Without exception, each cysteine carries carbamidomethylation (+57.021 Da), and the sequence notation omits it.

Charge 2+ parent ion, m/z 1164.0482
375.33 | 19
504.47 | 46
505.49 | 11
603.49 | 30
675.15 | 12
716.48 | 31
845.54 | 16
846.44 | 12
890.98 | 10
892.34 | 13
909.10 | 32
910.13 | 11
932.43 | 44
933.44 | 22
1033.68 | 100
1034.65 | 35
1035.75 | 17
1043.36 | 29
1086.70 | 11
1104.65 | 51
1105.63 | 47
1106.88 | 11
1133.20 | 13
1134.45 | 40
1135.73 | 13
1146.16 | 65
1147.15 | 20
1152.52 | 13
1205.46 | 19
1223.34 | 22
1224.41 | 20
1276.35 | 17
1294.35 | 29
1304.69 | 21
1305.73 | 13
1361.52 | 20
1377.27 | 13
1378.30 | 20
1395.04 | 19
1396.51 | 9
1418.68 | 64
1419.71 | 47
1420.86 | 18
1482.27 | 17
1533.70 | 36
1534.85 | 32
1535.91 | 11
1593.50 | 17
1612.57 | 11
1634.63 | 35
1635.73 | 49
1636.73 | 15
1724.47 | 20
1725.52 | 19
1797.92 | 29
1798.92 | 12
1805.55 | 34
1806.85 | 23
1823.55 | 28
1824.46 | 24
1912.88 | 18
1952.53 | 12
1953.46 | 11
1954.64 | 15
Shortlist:
* LEATDYTDGGEAATSELVESLR [high, 99%]
PTMs: none | Molecular formula: C97H155N25O41 | Intensity explained: 65% | Bond coverage: 16 of 21 | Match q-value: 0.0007 | From protein: 2-methylcitrate dehydratase (LEL_07202, A0A168FI10) | Measured neutral mass: 2326.082 Da | Order taken from the database: L1-T4, S20-R22
Fragment ions: 375.33 y3; 504.47 y4; 505.49 y4 isotope; 603.49 y5; 675.15 b6-H2O; 716.48 y6; 845.54 y7; 909.10 b8; 910.13 b8 isotope; 932.43 y8; 933.44 y8 isotope; 1033.68 y9; 1034.65 y9 isotope; 1104.65 y10; 1134.45 b11-H2O; 1152.52 b11; 1205.46 b12-H2O; 1223.34 b12; 1224.41 b12 isotope; 1294.35 b13; 1304.69 y12; 1305.73 y12 isotope; 1361.52 y13; 1418.68 y14; 1419.71 y14 isotope; 1533.70 y15; 1534.85 y15 isotope; 1593.50 b16-H2O; 1634.63 y16; 1724.47 b17; 1725.52 b17 isotope; 1797.92 y17; 1798.92 y17 isotope; 1823.55 b18; 1824.46 b18 isotope; 1912.88 y18

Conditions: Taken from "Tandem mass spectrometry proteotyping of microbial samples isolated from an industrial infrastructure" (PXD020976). The enzyme used for digestion was trypsin. Measured on LTQ Orbitrap. Fragment m/z values are accurate only to about 0.5.